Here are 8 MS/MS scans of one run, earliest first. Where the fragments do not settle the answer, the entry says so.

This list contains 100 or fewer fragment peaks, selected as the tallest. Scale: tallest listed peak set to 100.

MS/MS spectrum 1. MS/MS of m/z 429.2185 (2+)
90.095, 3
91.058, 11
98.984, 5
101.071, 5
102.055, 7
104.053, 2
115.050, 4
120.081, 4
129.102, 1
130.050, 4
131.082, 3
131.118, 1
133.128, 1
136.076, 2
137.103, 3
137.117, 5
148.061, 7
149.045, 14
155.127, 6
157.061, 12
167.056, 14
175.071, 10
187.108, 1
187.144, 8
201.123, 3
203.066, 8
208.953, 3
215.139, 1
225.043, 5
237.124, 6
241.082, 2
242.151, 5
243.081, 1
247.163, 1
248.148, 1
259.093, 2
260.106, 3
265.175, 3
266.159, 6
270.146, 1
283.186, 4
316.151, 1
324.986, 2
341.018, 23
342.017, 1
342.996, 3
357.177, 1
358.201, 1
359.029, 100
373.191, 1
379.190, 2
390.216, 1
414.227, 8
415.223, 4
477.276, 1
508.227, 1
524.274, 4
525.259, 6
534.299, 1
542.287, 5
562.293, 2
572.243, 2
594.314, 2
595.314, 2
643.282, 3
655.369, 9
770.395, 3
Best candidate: SDLQMQK[Label:13C(6)15N(2)], firm
Formula: C28[13C]6H60N8[15N]2O13S
Calculated monoisotopic mass: 856.4204 Da
Precursor mass error: +2.4 ppm
Bonds covered: 6 of 6
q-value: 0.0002
Order taken from the database: none
Peaks accounted for:
immonium Q: 101.071
immonium M: 104.053
y_1-H2O+: 137.117
y_1+: 155.127
a_2+: 175.071
b_2+: 203.066
y_2-H2O+: 265.175
y_2-NH3+: 266.159
y_2+: 283.186
b_3+: 316.151
y_3+: 414.227
y_4-H2O+: 524.274
y_4-NH3+: 525.259
y_4+: 542.287
y_5+: 655.369
y_6+: 770.395

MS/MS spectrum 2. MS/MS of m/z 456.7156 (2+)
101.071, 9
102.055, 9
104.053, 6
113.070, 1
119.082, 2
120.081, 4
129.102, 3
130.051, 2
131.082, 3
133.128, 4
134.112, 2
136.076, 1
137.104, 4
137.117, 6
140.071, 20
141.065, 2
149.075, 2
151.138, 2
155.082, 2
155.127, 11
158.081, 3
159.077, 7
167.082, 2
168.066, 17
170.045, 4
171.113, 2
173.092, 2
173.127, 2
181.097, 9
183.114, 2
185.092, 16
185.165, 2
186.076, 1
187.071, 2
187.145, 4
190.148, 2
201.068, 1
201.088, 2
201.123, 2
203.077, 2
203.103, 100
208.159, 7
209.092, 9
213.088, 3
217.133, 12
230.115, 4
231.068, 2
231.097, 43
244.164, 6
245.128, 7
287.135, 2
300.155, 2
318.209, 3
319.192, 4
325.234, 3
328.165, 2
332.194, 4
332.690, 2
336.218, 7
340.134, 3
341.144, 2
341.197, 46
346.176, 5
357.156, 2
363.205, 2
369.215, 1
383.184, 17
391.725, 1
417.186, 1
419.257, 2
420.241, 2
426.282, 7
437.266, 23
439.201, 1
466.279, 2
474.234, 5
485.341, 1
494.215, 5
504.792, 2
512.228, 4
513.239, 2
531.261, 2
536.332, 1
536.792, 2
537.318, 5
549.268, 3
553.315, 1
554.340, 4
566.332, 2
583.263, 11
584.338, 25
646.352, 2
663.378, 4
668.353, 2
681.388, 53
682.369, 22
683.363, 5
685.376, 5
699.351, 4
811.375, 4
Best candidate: TEVAEC[+125.0477]K[+8.0142], good
Peaks accounted for:
immonium E: 102.055
y_1-H2O+: 137.117
y_1+: 155.127
a_2+: 203.103
b_2-H2O+: 213.088
b_2+: 231.097
int(EVA): 300.155
y_2+: 383.184
y_3-H2O+: 494.215
y_3+: 512.228
y_4+: 583.263
y_6+: 811.375

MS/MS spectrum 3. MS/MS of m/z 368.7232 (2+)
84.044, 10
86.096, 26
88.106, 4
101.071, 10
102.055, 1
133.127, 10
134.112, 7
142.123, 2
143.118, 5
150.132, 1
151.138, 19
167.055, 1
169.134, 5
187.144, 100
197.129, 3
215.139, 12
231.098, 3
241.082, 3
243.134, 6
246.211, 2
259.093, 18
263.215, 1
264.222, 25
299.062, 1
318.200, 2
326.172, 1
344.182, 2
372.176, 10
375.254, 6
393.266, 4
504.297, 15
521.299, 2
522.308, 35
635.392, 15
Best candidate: unassigned

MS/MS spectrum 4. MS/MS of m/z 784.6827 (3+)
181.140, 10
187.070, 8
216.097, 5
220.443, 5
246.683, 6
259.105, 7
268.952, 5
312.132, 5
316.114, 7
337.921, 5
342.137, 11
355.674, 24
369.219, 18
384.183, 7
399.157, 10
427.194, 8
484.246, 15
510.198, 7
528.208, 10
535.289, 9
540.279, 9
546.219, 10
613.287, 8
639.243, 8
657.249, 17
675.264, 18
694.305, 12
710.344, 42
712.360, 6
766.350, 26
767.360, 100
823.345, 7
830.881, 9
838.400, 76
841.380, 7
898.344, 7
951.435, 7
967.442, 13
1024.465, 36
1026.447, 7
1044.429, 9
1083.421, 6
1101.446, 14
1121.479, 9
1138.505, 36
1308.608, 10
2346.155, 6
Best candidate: SGGGTGEEPGSQGLNGEAGPEDSTR[Label:13C(6)], firm
Formula: C85[13C]6H144N30O43
Calculated monoisotopic mass: 2351.0205 Da
Precursor mass error: +2.5 ppm
Bonds covered: 15 of 24
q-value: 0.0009
Order taken from the database: S1-G4, T5-E7, P9-Q12, S23-T24
Peaks accounted for:
y_1+: 181.140
int(GE): 187.070
int(SQ): 216.097
b_4+: 259.105
int(GEE): 316.114
b_5-H2O+: 342.137
y_6++: 355.674
y_3+: 369.219
y_7++: 384.183
b_6-H2O+: 399.157
int(PGSQG): 427.194
y_4+: 484.246
b_7-H2O+: 528.208
int(PGSQGL): 540.279
b_7+: 546.219
y_5+: 613.287
b_8-H2O+: 657.249
b_8+: 675.264
y_6+: 710.344
y_7+: 767.360
y_17-NH3++: 830.881
y_8+: 838.400
b_11-H2O+: 898.344
y_9+: 967.442
y_10+: 1024.465
b_12+: 1044.429
b_13-H2O+: 1083.421
b_13+: 1101.446
y_11-NH3+: 1121.479
y_11+: 1138.505
y_13+: 1308.608

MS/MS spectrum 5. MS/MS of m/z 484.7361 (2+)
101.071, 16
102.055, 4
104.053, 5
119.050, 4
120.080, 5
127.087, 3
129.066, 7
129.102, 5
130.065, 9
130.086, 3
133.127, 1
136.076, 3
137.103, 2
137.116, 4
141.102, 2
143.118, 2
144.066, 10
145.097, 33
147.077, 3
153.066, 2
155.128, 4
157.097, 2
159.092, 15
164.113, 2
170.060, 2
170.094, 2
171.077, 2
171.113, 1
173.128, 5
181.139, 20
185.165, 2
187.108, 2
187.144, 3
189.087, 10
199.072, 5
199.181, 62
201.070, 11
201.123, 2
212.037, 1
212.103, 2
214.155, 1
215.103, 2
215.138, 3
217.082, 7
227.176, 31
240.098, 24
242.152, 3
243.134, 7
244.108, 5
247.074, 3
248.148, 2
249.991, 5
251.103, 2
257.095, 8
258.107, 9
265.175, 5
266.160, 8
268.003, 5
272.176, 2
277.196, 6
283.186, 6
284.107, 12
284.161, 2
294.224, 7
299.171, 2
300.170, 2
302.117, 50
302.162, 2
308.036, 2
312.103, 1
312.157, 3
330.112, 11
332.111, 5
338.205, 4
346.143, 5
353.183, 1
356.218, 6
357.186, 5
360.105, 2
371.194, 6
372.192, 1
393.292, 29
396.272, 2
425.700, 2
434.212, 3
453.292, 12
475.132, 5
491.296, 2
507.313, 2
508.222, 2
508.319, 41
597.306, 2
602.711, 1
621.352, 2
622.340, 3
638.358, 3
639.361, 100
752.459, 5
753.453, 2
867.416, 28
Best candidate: TC[+125.0477]MDVLR[+6.0201], good
Peaks accounted for:
immonium M: 104.053
y_1-NH3+: 164.113
y_1+: 181.139
y_2-NH3+: 277.196
y_2+: 294.224
a_2+: 302.117
b_2-H2O+: 312.103
b_2+: 330.112
int(MDV): 346.143
y_3+: 393.292
y_6-NH3++: 425.700
y_6++: 434.212
int(C[+125.0477]MD): 475.132
y_4-NH3+: 491.296
y_4+: 508.319
y_5-H2O+: 621.352
y_5-NH3+: 622.340
y_5+: 639.361
y_6+: 867.416

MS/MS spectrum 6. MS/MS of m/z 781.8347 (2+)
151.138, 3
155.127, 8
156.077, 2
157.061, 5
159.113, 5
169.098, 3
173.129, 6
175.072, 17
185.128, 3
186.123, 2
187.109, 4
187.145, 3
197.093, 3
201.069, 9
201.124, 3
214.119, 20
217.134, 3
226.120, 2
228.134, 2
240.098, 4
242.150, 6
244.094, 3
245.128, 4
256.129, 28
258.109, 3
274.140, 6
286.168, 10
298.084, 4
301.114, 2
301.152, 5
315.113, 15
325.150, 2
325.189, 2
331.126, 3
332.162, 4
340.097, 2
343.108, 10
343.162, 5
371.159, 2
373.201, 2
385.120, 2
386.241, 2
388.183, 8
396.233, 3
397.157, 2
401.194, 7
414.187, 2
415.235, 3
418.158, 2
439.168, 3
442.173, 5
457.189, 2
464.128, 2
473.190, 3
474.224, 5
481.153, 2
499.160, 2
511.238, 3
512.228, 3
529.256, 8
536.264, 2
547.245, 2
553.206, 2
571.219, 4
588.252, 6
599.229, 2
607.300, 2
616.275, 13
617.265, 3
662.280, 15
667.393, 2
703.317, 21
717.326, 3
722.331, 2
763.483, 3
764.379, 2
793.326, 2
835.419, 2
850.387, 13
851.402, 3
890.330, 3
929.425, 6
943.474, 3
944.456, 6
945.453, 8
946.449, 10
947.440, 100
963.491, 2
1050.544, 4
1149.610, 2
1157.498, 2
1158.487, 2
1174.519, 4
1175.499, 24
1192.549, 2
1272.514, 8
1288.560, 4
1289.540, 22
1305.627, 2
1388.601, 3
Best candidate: SSVNC[+125.0477]PFSSQDMK[+8.0142], good
Peaks accounted for:
y_1+: 155.127
b_2-H2O+: 157.061
int(SV-CO): 159.113
int(SV-H2O): 169.098
b_2+: 175.072
int(VN-CO): 186.123
int(SV): 187.109
int(VN): 214.119
int(PF-CO): 217.134
int(QD): 244.094
int(PF): 245.128
b_3-H2O+: 256.129
b_3+: 274.140
y_2+: 286.168
int(SVN): 301.152
int(NC[+125.0477]-CO): 315.113
int(SQD): 331.126
int(PFS): 332.162
int(NC[+125.0477]): 343.108
b_4-NH3+: 371.159
b_4+: 388.183
y_3+: 401.194
int(SSQD): 418.158
int(VNC[+125.0477]): 442.173
y_8++: 474.224
y_4-NH3+: 512.228
y_4+: 529.256
y_9++: 588.252
int(PFSSQD): 662.280
y_6+: 703.317
y_7+: 850.387
y_8-H2O+: 929.425
y_8+: 947.440
y_9+: 1175.499
y_10-NH3+: 1272.514
y_10+: 1289.540
y_11+: 1388.601

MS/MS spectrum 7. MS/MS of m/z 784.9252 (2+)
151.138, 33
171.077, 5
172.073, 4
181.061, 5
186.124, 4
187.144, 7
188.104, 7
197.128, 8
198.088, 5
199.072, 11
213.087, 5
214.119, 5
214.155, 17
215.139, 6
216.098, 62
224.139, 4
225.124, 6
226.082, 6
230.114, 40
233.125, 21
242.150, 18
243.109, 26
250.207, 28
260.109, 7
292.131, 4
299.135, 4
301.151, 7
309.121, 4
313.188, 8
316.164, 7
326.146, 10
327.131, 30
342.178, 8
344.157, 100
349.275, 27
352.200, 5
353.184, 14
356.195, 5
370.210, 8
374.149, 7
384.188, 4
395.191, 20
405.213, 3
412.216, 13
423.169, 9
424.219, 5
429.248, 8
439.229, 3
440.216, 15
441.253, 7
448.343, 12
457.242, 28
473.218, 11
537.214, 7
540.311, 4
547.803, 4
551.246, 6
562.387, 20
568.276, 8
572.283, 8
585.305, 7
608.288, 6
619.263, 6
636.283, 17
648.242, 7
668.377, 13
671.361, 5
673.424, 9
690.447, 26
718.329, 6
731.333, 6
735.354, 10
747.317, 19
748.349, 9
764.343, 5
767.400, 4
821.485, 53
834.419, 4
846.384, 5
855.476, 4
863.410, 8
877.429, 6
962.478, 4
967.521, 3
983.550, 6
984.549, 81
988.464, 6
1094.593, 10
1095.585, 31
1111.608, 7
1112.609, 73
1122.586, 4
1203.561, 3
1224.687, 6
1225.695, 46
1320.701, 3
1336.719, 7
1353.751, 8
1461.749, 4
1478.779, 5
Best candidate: TNQLQYMQNVVVK[Label:2H(4)], firm
Formula: C68H109[2H]4N19O21S
Calculated monoisotopic mass: 1567.8330 Da
Precursor mass error: +1.8 ppm
Bonds covered: 11 of 12
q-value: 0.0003
Order taken from the database: T1-N2
Peaks accounted for:
y_1+: 151.138
int(NV-CO): 186.124
a_2+: 188.104
b_2-H2O+: 198.088
b_2-NH3+: 199.072
int(NV): 214.119
int(QL-CO): 214.155
b_2+: 216.098
int(QL): 242.150
int(NQ): 243.109
y_2+: 250.207
int(MQ): 260.109
int(QY): 292.131
int(NVV): 313.188
a_3+: 316.164
b_3-H2O+: 326.146
b_3-NH3+: 327.131
int(QNV): 342.178
b_3+: 344.157
y_3+: 349.275
int(NQL): 356.195
int(QLQ): 370.210
int(MQN): 374.149
int(LQY): 405.213
int(QYM): 423.169
a_4+: 429.248
b_4-H2O+: 439.229
b_4-NH3+: 440.216
y_4+: 448.343
b_4+: 457.242
int(MQNV): 473.218
int(YMQN): 537.214
y_5+: 562.387
b_5-NH3+: 568.276
b_5+: 585.305
y_6-NH3+: 673.424
y_6+: 690.447
b_6-NH3+: 731.333
y_7+: 821.485
y_8-NH3+: 967.521
y_8+: 984.549
y_9-NH3+: 1095.585
y_9+: 1112.609
y_10+: 1225.695
y_11-NH3+: 1336.719
y_11+: 1353.751

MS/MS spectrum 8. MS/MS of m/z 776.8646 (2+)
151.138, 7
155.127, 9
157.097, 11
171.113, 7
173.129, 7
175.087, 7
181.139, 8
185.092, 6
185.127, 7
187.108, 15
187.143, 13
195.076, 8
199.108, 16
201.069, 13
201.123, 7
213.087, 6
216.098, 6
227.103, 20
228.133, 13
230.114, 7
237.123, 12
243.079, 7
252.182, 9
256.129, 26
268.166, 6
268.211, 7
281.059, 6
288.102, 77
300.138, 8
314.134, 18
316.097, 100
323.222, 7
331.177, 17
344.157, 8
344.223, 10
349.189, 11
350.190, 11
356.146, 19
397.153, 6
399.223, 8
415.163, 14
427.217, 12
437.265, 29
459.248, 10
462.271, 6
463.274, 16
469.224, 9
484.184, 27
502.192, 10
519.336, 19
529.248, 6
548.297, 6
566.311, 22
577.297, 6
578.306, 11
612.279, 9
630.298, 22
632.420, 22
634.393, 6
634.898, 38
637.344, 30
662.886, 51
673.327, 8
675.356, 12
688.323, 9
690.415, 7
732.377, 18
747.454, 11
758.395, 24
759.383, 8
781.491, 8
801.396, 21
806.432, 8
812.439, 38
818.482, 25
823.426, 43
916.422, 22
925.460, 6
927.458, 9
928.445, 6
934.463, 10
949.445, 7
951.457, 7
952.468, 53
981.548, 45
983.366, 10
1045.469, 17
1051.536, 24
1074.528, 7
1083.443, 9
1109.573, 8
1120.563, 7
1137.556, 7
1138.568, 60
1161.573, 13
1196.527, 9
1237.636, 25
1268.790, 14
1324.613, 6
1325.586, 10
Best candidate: SC[+125.0477]VSVEWAEGGATK[+4.0251], good
Peaks accounted for:
y_1+: 151.138
int(GAT): 230.114
y_2+: 252.182
a_2+: 288.102
b_2+: 316.097
y_3+: 323.222
b_3-H2O+: 397.153
b_3+: 415.163
y_5+: 437.265
b_4-H2O+: 484.184
b_4+: 502.192
y_6-H2O+: 548.297
y_6+: 566.311
y_7+: 637.344
y_8+: 823.426
y_9-H2O+: 934.463
y_9+: 952.468
y_10+: 1051.536
y_11-H2O+: 1120.563
y_11+: 1138.568
y_12+: 1237.636

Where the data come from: The sample was taken from Homo sapiens. The study asks how cells tolerate RNA damage caused by the chemotherapeutic nucleoside analogue azacytidine, and identifies RNF25 as a resistance factor and GCN1/GCN2 as mediators of the integrated stress response. Triple-SILAC-labelled HAP1 cells of different genotypes (control AAVS, RNF25, GCN1 or GCN2 knockout) were treated with cytidine or azacytidine for 4 hours. Labels were pooled, and ubiquitylome (diGly) and phosphoproteome enrichments were analysed. Sample details: strain: HAP1; material: cells; dose: 5 µM; time: 4 hours; extract: diGly (ubiquitin remnant) peptide enrichment. Protein digestion was performed with trypsin. Acquisition: HCD on Q Exactive Plus.